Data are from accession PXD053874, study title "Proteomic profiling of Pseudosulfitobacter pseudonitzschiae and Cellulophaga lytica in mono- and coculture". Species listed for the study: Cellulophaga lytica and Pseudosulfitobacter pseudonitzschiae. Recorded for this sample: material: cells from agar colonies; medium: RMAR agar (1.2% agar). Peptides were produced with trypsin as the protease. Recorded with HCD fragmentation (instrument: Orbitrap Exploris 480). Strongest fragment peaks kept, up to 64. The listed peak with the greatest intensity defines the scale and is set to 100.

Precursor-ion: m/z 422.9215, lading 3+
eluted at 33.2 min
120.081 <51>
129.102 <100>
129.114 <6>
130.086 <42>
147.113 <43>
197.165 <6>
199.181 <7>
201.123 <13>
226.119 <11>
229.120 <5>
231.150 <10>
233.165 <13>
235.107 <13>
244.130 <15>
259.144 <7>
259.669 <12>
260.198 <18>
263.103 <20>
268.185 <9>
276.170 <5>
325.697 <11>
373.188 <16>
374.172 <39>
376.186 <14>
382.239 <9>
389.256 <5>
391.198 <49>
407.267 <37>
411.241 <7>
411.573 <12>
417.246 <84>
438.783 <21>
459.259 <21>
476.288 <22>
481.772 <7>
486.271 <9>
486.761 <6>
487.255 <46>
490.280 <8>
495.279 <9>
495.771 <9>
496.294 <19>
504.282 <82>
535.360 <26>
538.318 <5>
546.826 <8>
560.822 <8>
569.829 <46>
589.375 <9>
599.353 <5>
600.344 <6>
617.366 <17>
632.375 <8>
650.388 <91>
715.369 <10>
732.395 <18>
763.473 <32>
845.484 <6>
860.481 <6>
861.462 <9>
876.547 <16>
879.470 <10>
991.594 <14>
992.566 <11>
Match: KFDLIDKFIK
Confidence: near certain
Next best: none
Modified residues: none; Molecular formula: C62H99N13O15; Calculated monoisotopic mass: 1265.7384 Da; Share of listed intensity explained: 85%; Cleavages seen: 9 of 9; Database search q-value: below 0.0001; Source protein: Tetratricopeptide repeat protein (Celly_0767, F0RCC2); Location: 259-268; Taxon: Cellulophaga lytica; Residues whose order the peaks leave open: none
Peak assignments:
120.081 <51> F immonium
129.102 <100> y1-H2O
129.114 <6> ?
130.086 <42> y1-NH3
147.113 <43> y1
197.165 <6> ?
199.181 <7> ?
201.123 <13> internal-DL-CO
226.119 <11> ?
229.120 <5> internal-DL
231.150 <10> ?
233.165 <13> ?
235.107 <13> internal-FD-CO
244.130 <15> b4-NH3++
259.144 <7> b2-NH3
259.669 <12> y4-NH3++
260.198 <18> y2
263.103 <20> internal-FD
268.185 <9> y4++
276.170 <5> b2
325.697 <11> y5++
373.188 <16> b3-H2O
374.172 <39> b3-NH3
376.186 <14> internal-FDL
382.239 <9> y6++
389.256 <5> y3-H2O
391.198 <49> b3
407.267 <37> y3
411.241 <7> ?
411.573 <12> ?
417.246 <84> prec-NH3+++
438.783 <21> y7++
459.259 <21> ?
476.288 <22> a4
481.772 <7> ?
486.271 <9> b4-H2O
486.761 <6> ?
487.255 <46> b4-NH3
490.280 <8> ?
495.279 <9> b8-H2O++
495.771 <9> b8-NH3++
496.294 <19> y8++
504.282 <82> b4
535.360 <26> y4
538.318 <5> ?
546.826 <8> ?
560.822 <8> b9++
569.829 <46> y9++
589.375 <9> a5
599.353 <5> b5-H2O
600.344 <6> b5-NH3
617.366 <17> b5
632.375 <8> y5-H2O
650.388 <91> y5
715.369 <10> b6-NH3
732.395 <18> b6
763.473 <32> y6
845.484 <6> ?
860.481 <6> b7
861.462 <9> ?
876.547 <16> ?
879.470 <10> ?
991.594 <14> ?
992.566 <11> ?